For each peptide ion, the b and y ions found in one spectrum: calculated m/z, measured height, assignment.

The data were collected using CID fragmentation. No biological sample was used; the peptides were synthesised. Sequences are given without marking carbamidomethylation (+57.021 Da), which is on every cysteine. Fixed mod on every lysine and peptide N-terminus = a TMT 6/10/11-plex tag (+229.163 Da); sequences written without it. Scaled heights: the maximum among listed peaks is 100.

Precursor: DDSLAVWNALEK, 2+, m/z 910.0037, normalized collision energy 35
345.1971|12 b_1
376.2757|29 y_1
460.2241|56 b_2
505.3183|21 y_2
547.2561|21 b_3
618.4024|20 y_3
660.3402|33 b_4
689.4395|24 y_4
731.3773|81 b_5
803.4824|41 y_5
830.4457|83 b_6
989.5618|100 y_6
1016.5250|18 b_7
1088.6301|40 y_7
1130.5680|18 b_8
1159.6672|38 y_8
1201.6051|20 b_9
1272.7513|11 y_9
1314.6891|13 b_10
1359.7833|46 y_10
1443.7317|19 b_11
1474.8103|10 y_11

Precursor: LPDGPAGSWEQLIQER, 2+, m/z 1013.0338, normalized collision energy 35
343.2543|21 b_1
432.2201|3 y_3
545.3042|5 y_4
555.3340|65 b_3
594.8040|2 y_9^2+
612.3555|3 b_4
658.3882|4 y_5
707.3597|2 y_12^2+
709.4082|3 b_5
735.8704|5 y_13^2+
780.4453|3 b_6
786.4468|13 y_6
793.3839|3 y_14^2+
837.4668|5 b_7
841.9103|34 y_15^2+
915.4894|9 y_7
924.4988|5 b_8
1101.5687|5 y_8
1110.5781|3 b_9
1188.6007|3 y_9
1239.6207|5 b_10
1245.6222|8 y_10
1316.6593|2 y_11
1367.6793|3 b_11
1413.7122|5 y_12
1470.7335|100 y_13
1480.7633|6 b_12
1585.7605|2 y_14
1593.8474|6 b_13
1682.8132|50 y_15
1721.9060|1 b_14

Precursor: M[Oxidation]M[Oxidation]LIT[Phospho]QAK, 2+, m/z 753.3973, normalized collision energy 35
376.2757|52 y_1
377.2056|14 b_1
447.3128|28 y_2
524.2410|5 b_2
575.3714|100 y_3
637.3251|15 b_3
756.3854|1 y_4
869.4695|6 y_5
931.4232|6 b_5
982.5536|7 y_6
1059.4817|7 b_6
1129.5890|8 y_7
1130.5188|28 b_7

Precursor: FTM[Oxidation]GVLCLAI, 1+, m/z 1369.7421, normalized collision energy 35
478.2863|6 b_2
625.3217|4 b_3
682.3431|4 b_4
781.4116|19 b_5
892.4631|2 y_8
894.4957|23 b_6
1054.5262|29 b_7
1167.6104|58 b_8
1238.6475|100 b_9

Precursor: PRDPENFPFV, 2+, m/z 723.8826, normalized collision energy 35
265.1547|5 y_2
362.2074|16 y_3
412.7268|3 b_5^2+
469.7483|10 b_6^2+
483.3241|3 b_2
509.2758|8 y_4
543.2825|26 b_7^2+
560.7747|4 y_9^2+
591.8089|26 b_8^2+
598.3510|56 b_3
623.3188|9 y_5
665.3431|100 b_9^2+
695.4038|8 b_4
824.4464|5 b_5
849.4141|24 y_7
938.4893|11 b_6
964.4411|1 y_8
1085.5577|35 b_7
1120.5422|2 y_9
1182.6105|1 b_8

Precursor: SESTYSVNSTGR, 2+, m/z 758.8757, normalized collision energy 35
232.1404|2 y_2
317.2022|27 b_1
333.1881|6 y_3
360.6854|2 y_7^2+
420.2201|13 y_4
442.2170|4 y_8^2+
446.2448|65 b_2
492.7409|1 y_9^2+
533.2769|32 b_3
534.2631|27 y_5
536.2569|1 y_10^2+
633.3315|23 y_6
634.3245|59 b_4
720.3635|46 y_7
797.3879|58 b_5
883.4268|51 y_8
884.4199|90 b_6
983.4883|45 b_7
984.4745|57 y_9
1071.5065|100 y_10
1097.5312|47 b_8
1184.5632|17 b_9
1200.5491|33 y_11
1285.6110|8 b_10
1342.6324|27 b_11

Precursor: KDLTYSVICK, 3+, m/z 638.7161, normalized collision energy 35
268.6568|2 y_2^2+
294.2177|1 b_1^2+
325.1989|4 y_3^2+
351.7312|44 b_2^2+
376.2757|19 y_1
408.2732|10 b_3^2+
458.7970|18 b_4^2+
536.3064|57 y_2
540.3287|26 b_5^2+
550.3046|3 y_7^2+
583.8447|50 b_6^2+
587.4281|7 b_1
606.8466|100 y_8^2+
633.3789|2 b_7^2+
649.3904|39 y_3
689.9210|32 b_8^2+
702.4550|2 b_2
748.4589|13 y_4
769.9363|10 b_9^2+
815.5391|3 b_3
835.4909|16 y_5
916.5868|3 b_4
998.5542|7 y_6
1079.6501|2 b_5
1099.6019|3 y_7
1166.6821|1 b_6
1212.6859|7 y_8
1265.7506|2 b_7
1378.8346|2 b_8

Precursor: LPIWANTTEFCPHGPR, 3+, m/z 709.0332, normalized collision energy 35
233.6297|3 y_4^2+
272.1717|7 y_2
282.1561|7 y_5^2+
329.1932|32 y_3
343.2543|20 b_1
362.1714|3 y_6^2+
435.7056|14 y_7^2+
440.3070|4 b_2
466.2521|10 y_4
500.2269|7 y_8^2+
550.7507|21 y_9^2+
553.3911|62 b_3
563.3049|100 y_5
601.2746|19 y_10^2+
658.2960|20 y_11^2+
693.8146|16 y_12^2+
723.3355|54 y_6
739.4704|49 b_4
786.8542|3 y_13^2+
810.5075|64 b_5
843.3963|1 y_14^2+
870.4039|75 y_7
891.9227|21 y_15^2+
898.9532|43 b_13^2+
924.5505|33 b_6
927.4639|20 b_14^2+
975.9903|7 b_15^2+
999.4465|49 y_8
1025.5981|15 b_7
1100.4941|35 y_9
1126.6458|6 b_8
1201.5419|9 y_10
1255.6884|11 b_9
1315.5848|6 y_11
1386.6219|2 y_12
1402.7568|5 b_10
1562.7875|6 b_11

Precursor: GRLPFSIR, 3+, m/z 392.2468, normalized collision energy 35
175.1190|36 y_1
222.1500|70 b_2^2+
261.6554|2 y_4^2+
278.6920|11 b_3^2+
287.1917|10 b_1
288.2030|8 y_2
310.1818|48 y_5^2+
327.2184|3 b_4^2+
366.7238|5 y_6^2+
375.2350|68 y_3
400.7527|15 b_5^2+
443.2928|7 b_2
444.2687|100 b_6^2+
500.8107|80 b_7^2+
522.3035|47 y_4
619.3562|58 y_5
732.4403|11 y_6
887.5300|6 b_6
888.5414|1 y_7